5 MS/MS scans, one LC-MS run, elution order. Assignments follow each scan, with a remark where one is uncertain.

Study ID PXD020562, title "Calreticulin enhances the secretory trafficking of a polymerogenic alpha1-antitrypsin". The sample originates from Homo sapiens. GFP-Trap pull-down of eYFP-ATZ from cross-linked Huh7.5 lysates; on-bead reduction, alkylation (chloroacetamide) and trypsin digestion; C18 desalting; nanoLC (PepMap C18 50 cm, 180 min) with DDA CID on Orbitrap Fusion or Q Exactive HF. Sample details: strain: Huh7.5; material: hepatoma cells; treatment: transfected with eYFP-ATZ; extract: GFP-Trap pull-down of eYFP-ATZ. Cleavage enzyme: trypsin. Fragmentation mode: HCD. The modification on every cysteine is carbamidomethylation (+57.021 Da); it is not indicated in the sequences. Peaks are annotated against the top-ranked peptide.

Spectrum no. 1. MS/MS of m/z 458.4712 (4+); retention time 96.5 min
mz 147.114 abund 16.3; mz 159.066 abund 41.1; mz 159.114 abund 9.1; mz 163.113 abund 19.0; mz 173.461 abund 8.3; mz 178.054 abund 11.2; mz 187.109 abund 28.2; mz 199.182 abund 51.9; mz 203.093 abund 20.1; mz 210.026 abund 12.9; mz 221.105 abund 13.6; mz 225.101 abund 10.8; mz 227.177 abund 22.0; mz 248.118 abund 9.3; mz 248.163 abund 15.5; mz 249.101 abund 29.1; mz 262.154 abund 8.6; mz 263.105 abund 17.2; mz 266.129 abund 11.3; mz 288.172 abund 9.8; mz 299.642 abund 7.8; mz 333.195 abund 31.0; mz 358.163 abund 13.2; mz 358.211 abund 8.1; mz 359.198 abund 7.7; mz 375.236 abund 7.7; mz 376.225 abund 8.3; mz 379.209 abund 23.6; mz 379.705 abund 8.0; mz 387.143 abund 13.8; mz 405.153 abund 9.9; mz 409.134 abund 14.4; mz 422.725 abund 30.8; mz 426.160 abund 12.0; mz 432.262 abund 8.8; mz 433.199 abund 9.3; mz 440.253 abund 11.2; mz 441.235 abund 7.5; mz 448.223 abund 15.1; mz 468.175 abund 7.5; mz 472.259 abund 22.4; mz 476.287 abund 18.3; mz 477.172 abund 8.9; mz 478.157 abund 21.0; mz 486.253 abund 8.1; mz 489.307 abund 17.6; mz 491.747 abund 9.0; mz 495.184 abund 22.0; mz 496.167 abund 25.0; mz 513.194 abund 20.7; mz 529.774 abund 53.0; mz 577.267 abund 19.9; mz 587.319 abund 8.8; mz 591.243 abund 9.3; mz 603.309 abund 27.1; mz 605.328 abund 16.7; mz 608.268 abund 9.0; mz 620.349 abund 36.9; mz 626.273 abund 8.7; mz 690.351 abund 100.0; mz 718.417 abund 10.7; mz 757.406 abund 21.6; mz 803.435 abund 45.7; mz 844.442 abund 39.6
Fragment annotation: y1 (147.114), y2 (248.163), y3 (376.225), y4 (489.307), y5 (620.349), y6 (757.406), y6++ (379.209), y7 (844.442), y7++ (422.725), y8++ (472.259), y9++ (529.774), y10++ (603.309), b2 (266.129), b3 (426.160), b4 (513.194), b5 (626.273), y3-H2O (358.211), y3-NH3 (359.198), b2-H2O (248.118), b2-NH3 (249.101), b3-NH3 (409.134), b4-H2O (495.184), b4-NH3 (496.167), b5-H2O (608.268), VS-CO internal (159.114), VS internal (187.109), SH internal (225.101), FD internal (263.105)
Match: QHCSLFDVSHMLQTK
Estimated confidence: firm, 99%
Modified residues: only the fixed ones
Intensity explained: 46%
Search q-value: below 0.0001
Order not shown by the fragments: Q1-H2

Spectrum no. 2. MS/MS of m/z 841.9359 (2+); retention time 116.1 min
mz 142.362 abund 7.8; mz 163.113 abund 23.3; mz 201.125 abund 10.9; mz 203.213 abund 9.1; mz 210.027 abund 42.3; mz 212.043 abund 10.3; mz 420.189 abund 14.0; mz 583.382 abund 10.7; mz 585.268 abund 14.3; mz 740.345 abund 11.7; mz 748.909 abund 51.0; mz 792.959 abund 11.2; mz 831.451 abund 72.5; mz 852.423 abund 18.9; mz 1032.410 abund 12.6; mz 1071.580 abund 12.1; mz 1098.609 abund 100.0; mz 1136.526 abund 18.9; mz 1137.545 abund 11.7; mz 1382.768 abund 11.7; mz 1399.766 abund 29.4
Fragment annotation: y9 (831.451), y12 (1098.609), y15 (1399.766), y16++ (748.909), b6 (585.268), b9 (852.423), b5-H2O (420.189)
Match: EGPPGFPGLPGPPGPPGR
Estimated confidence: tentative, 60%

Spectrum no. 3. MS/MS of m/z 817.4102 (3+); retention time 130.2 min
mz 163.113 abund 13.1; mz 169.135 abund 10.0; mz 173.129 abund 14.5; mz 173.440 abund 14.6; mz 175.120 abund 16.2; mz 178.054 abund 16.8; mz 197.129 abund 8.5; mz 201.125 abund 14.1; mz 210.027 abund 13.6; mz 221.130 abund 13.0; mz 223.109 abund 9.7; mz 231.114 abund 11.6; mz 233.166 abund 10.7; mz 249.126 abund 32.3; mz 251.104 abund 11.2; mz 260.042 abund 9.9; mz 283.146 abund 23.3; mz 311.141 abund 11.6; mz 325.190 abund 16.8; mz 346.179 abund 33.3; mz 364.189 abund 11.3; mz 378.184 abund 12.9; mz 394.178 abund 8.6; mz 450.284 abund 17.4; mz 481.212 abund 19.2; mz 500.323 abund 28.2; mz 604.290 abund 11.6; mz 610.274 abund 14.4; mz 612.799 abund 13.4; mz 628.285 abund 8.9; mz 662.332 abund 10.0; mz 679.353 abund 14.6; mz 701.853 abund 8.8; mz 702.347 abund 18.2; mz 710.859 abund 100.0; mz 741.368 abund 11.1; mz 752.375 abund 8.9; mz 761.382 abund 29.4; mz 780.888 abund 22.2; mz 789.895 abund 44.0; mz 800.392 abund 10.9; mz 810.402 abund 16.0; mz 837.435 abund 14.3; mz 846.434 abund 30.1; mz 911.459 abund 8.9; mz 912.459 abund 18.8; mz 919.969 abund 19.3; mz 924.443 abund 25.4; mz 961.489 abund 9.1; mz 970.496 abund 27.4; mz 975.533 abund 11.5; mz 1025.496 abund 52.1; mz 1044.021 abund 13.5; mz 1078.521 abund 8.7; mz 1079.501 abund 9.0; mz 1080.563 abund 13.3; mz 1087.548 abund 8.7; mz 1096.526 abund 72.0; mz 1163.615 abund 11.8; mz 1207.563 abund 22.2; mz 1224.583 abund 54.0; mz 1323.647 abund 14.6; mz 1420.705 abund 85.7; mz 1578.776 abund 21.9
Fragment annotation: y1 (175.120), y3 (450.284), y5 (679.353), y6 (810.402), y7 (924.443), y8 (1025.496), y9 (1096.526), y10 (1224.583), y10++ (612.799), y11 (1323.647), y11++ (662.332), y12 (1420.705), y12++ (710.859), y13++ (761.382), y14 (1578.776), y14++ (789.895), y15++ (846.434), y16++ (919.969), y17++ (970.496), y18++ (1044.021), b2 (201.125), b3 (364.189), y9-H2O (1078.521), y9-NH3 (1079.501), y10-NH3 (1207.563), y10-NH3++ (604.290), y12-H2O++ (701.853), y12-NH3++ (702.347), y13-H2O++ (752.375), y14-H2O++ (780.888), y15-H2O++ (837.435), y17-H2O++ (961.489), b3-H2O (346.179), b6-H2O (741.368), b8-H2O (911.459), a2 (173.129), PV-CO internal (169.135), PV internal (197.129), FT-CO internal (221.130), SY-CO internal (223.109), FT-H2O internal (231.114), FT internal (249.126), SY internal (251.104), YF-CO internal (283.146), YF internal (311.141), PVQ internal (325.190)
Match: ISYFTFIGTPVQATNMNDFKR
Estimated confidence: firm, 99%
Modified residues: none
Intensity explained: 81%
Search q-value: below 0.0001
Order not shown by the fragments: I1-S2, N17-D18, F19-K20

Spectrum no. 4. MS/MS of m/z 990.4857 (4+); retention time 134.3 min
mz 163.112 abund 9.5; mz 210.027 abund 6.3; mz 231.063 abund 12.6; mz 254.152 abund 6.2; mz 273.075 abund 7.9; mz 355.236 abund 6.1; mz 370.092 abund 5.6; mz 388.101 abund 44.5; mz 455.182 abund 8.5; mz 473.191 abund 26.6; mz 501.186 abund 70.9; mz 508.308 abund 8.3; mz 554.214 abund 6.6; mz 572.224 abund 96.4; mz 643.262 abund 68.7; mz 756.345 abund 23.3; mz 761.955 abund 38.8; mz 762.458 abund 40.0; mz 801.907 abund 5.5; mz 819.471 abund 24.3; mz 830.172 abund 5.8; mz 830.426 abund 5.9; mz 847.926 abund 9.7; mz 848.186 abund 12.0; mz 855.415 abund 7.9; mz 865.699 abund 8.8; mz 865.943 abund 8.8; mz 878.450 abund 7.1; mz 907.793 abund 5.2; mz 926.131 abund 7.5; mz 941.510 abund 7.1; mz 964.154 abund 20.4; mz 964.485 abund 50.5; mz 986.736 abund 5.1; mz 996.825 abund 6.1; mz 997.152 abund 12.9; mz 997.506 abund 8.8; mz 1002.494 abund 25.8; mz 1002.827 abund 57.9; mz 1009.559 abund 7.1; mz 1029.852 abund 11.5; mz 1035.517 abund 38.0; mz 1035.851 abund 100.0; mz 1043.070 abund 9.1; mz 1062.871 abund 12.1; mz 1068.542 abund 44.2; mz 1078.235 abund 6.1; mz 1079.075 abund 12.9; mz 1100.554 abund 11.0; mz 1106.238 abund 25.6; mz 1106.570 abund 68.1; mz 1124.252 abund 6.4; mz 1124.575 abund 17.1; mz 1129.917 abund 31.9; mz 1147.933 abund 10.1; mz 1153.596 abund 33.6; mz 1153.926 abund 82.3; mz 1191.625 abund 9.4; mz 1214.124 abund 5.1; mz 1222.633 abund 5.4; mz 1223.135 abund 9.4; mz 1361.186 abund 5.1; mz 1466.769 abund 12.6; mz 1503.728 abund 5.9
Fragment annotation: y14++ (761.955), y14+++ (508.308), y15++ (819.471), y20++ (1043.070), y23++ (1222.633), y27+++ (926.131), y28+++ (964.154), y29+++ (1002.494), y30+++ (1035.517), y31+++ (1068.542), y32+++ (1106.238), y33+++ (1129.917), y34+++ (1153.596), b2 (273.075), b3 (388.101), b4 (501.186), b5 (572.224), b6 (643.262), b7 (756.345), b8 (855.415), y23-NH3++ (1214.124), b3-H2O (370.092), b5-H2O (554.214), a4 (473.191), DD internal (231.063), AALV internal (355.236), y14++ isotope (762.458), y28+++ isotope (964.485), y29+++ isotope (1002.827), y30+++ isotope (1035.851), y32+++ isotope (1106.570), y34+++ isotope (1153.926), y23++ isotope (1223.135)
Match: (+42.01)-DDDIAALVVDNGSGMCKAGFAGDDAPRAVFPSIVGRPR
Estimated confidence: good, 90%
Modified residues: acetylation on the N-terminus
Intensity explained: 81%
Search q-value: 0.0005
Order not shown by the fragments: D1-D2, G12-M15, C16-A18, G19-D23, A25-R38

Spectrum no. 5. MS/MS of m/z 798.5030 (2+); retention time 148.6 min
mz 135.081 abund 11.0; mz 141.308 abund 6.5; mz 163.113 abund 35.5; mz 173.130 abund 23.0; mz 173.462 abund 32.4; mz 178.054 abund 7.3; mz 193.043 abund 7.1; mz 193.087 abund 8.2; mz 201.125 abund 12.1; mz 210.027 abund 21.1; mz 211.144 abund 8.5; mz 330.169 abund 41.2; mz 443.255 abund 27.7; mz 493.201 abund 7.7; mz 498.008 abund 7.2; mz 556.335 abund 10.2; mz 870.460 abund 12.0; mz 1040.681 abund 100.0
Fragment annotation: y10 (1040.681), b2 (201.125), b3 (330.169), b4 (443.255), b5 (556.335), a2 (173.130)
Match: SLELLPIILTALATK
Estimated confidence: good, 90%
Modified residues: none
Intensity explained: 57%
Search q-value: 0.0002
Order not shown by the fragments: S1-L2, P6-K15